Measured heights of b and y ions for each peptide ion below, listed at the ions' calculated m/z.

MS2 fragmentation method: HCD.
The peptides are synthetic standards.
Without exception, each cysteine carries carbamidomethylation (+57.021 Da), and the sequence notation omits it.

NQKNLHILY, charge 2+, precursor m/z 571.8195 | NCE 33
BEGIN PEAKS
m/z 182.081 (230) y1
m/z 243.109 (250) b2
m/z 295.165 (380) y2
m/z 368.198 (999) b6^2
m/z 371.204 (20) b3
m/z 408.249 (20) y3
m/z 424.741 (579) b7^2
m/z 450.769 (60) y7^2
m/z 481.283 (210) b8^2
m/z 485.247 (50) b4
m/z 514.798 (40) y8^2
m/z 545.308 (90) y4
m/z 598.331 (100) b5
m/z 658.392 (30) y5
m/z 735.390 (519) b6
m/z 772.435 (80) y6
m/z 848.474 (240) b7
m/z 900.530 (240) y7
m/z 961.558 (20) b8
END PEAKS

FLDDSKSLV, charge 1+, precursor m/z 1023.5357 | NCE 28
BEGIN PEAKS
m/z 261.160 (200) b2
m/z 376.187 (90) b3
m/z 446.297 (330) y4
m/z 491.214 (220) b4
m/z 533.329 (330) y5
m/z 578.246 (450) b5
m/z 648.356 (130) y6
m/z 706.341 (529) b6
m/z 763.383 (210) y7
m/z 793.373 (999) b7
m/z 906.457 (919) b8
END PEAKS

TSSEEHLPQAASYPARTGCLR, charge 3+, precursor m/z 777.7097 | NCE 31
BEGIN PEAKS
m/z 175.119 (32) y1
m/z 189.087 (21) b2
m/z 405.162 (11) b4
m/z 534.204 (21) b5
m/z 590.798 (11) y10^2
m/z 626.317 (11) y11^2
m/z 661.835 (21) y12^2
m/z 671.263 (116) b6
m/z 725.865 (11) y13^2
m/z 774.391 (999) y14^2
m/z 784.347 (168) b7
m/z 830.933 (231) y15^2
m/z 899.462 (158) y16^2
m/z 963.984 (53) y17^2
m/z 1028.505 (11) y18^2
m/z 1072.021 (21) y19^2
END PEAKS

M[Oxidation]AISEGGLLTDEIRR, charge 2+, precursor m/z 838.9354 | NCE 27
BEGIN PEAKS
m/z 175.119 (396) y1
m/z 219.080 (155) b2
m/z 332.164 (413) b3
m/z 444.304 (172) y3
m/z 548.238 (103) b5
m/z 565.320 (689) y10^2
m/z 573.347 (999) y4
m/z 629.841 (86) y11^2
m/z 662.281 (52) b7
m/z 673.357 (121) y12^2
m/z 729.899 (276) y13^2
m/z 765.418 (86) y14^2
m/z 775.365 (103) b8
m/z 888.450 (86) b9
m/z 1015.589 (52) y8
m/z 1104.524 (327) b11
m/z 1129.632 (103) y10
m/z 1233.567 (69) b12
m/z 1258.675 (52) y11
m/z 1345.707 (155) y12
m/z 1502.752 (172) b14
END PEAKS

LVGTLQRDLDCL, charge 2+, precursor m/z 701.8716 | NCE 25
BEGIN PEAKS
m/z 132.102 (40) y1
m/z 213.160 (450) b2
m/z 270.181 (90) b3
m/z 292.133 (470) y2
m/z 371.229 (130) b4
m/z 407.159 (190) y3
m/z 484.313 (60) b5
m/z 498.795 (20) b9^2
m/z 516.761 (20) y8^2
m/z 520.244 (30) y4
m/z 556.309 (110) b10^2
m/z 567.285 (20) y9^2
m/z 595.795 (250) y10^2
m/z 612.372 (30) b6
m/z 635.271 (30) y5
m/z 636.324 (350) b11^2
m/z 645.330 (180) y11^2
m/z 768.473 (80) b7
m/z 791.372 (200) y6
m/z 883.500 (80) b8
m/z 919.430 (300) y7
m/z 996.584 (280) b9
m/z 1032.514 (240) y8
m/z 1111.611 (430) b10
m/z 1133.562 (90) y9
m/z 1190.583 (999) y10
m/z 1271.641 (40) b11
m/z 1289.652 (40) y11
END PEAKS

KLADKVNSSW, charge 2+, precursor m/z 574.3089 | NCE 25
BEGIN PEAKS
m/z 205.097 (416) y1
m/z 242.186 (198) b2
m/z 292.129 (291) y2
m/z 313.223 (83) b3
m/z 379.161 (62) y3
m/z 428.250 (167) b4
m/z 428.748 (42) b8^2
m/z 472.264 (385) b9^2
m/z 493.204 (104) y4
m/z 592.273 (31) y5
m/z 655.414 (146) b6
m/z 720.367 (167) y6
m/z 769.457 (135) b7
m/z 835.394 (177) y7
m/z 856.489 (218) b8
m/z 906.432 (999) y8
m/z 943.521 (312) b9
m/z 1019.516 (832) y9
END PEAKS

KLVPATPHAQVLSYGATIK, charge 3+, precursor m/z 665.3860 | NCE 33
BEGIN PEAKS
m/z 147.113 (210) y1
m/z 242.186 (180) b2
m/z 260.197 (150) y2
m/z 341.255 (480) b3
m/z 361.245 (120) y3
m/z 422.756 (80) b8^2
m/z 432.282 (30) y4
m/z 458.274 (60) b9^2
m/z 489.303 (90) y5
m/z 522.303 (100) b10^2
m/z 571.838 (30) b11^2
m/z 610.392 (30) b6
m/z 644.356 (270) y12^2
m/z 652.366 (90) y6
m/z 692.883 (579) y13^2
m/z 739.398 (220) y7
m/z 743.407 (140) y14^2
m/z 778.925 (30) y15^2
m/z 781.938 (30) b15^2
m/z 817.457 (20) b16^2
m/z 827.452 (999) y16^2
m/z 844.504 (30) b8
m/z 852.483 (250) y8
m/z 867.981 (70) b17^2
m/z 876.986 (200) y17^2
m/z 933.528 (30) y18^2
m/z 951.551 (150) y9
m/z 1079.609 (160) y10
m/z 1150.647 (220) y11
m/z 1287.706 (30) y12
m/z 1384.758 (160) y13
END PEAKS

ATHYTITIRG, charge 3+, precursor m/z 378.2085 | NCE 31
BEGIN PEAKS
m/z 173.092 (20) b2
m/z 223.640 (30) y4^2
m/z 232.140 (70) y2
m/z 310.151 (150) b3
m/z 345.224 (270) y3
m/z 446.272 (999) y4
m/z 473.214 (90) b4
m/z 559.356 (80) y5
m/z 574.262 (150) b5
m/z 660.404 (30) y6
m/z 823.467 (50) y7
END PEAKS

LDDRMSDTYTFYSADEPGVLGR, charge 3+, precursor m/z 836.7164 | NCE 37
BEGIN PEAKS
m/z 175.119 (300) y1
m/z 232.140 (140) y2
m/z 345.224 (110) y3
m/z 444.293 (90) y4
m/z 501.314 (120) y5
m/z 598.367 (999) y6
m/z 727.410 (509) y7
m/z 833.346 (450) b7
m/z 842.437 (270) y8
m/z 913.474 (210) y9
m/z 934.393 (140) b8
m/z 1000.506 (480) y10
m/z 1097.457 (130) b9
m/z 1163.569 (200) y11
m/z 1198.505 (180) b10
m/z 1310.638 (80) y12
m/z 1345.573 (130) b11
END PEAKS

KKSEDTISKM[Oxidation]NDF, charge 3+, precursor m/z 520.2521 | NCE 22
BEGIN PEAKS
m/z 166.086 (483) y1
m/z 281.113 (97) y2
m/z 294.653 (64) b5^2
m/z 345.177 (129) b6^2
m/z 379.163 (129) y6^2
m/z 401.719 (644) b7^2
m/z 435.705 (161) y7^2
m/z 445.235 (97) b8^2
m/z 588.299 (64) b5
m/z 639.822 (161) b11^2
m/z 670.286 (97) y5
m/z 689.346 (354) b6
m/z 697.335 (999) b12^2
m/z 757.319 (806) y6
m/z 802.430 (97) b7
m/z 870.403 (64) y7
END PEAKS

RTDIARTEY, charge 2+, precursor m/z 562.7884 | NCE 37
BEGIN PEAKS
m/z 182.081 (659) y1
m/z 258.156 (60) b2
m/z 357.206 (320) b6^2
m/z 373.183 (999) b3
m/z 407.730 (120) b7^2
m/z 472.251 (410) b8^2
m/z 486.267 (420) b4
m/z 557.304 (410) b5
m/z 568.273 (70) y4
m/z 639.310 (210) y5
m/z 752.394 (999) y6
m/z 867.421 (380) y7
m/z 968.468 (549) y8
END PEAKS

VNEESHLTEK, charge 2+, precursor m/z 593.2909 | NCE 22
BEGIN PEAKS
m/z 147.113 (100) y1
m/z 214.119 (529) b2
m/z 276.155 (80) y2
m/z 343.161 (200) b3
m/z 377.203 (200) y3
m/z 472.204 (100) b4
m/z 486.735 (240) y8^2
m/z 490.287 (100) y4
m/z 520.238 (10) b9^2
m/z 543.757 (999) y9^2
m/z 559.236 (30) b5
m/z 627.346 (110) y5
m/z 696.295 (80) b6
m/z 714.378 (310) y6
m/z 809.379 (150) b7
m/z 843.421 (300) y7
m/z 910.427 (80) b8
m/z 972.463 (589) y8
m/z 1039.469 (120) b9
m/z 1086.506 (80) y9
END PEAKS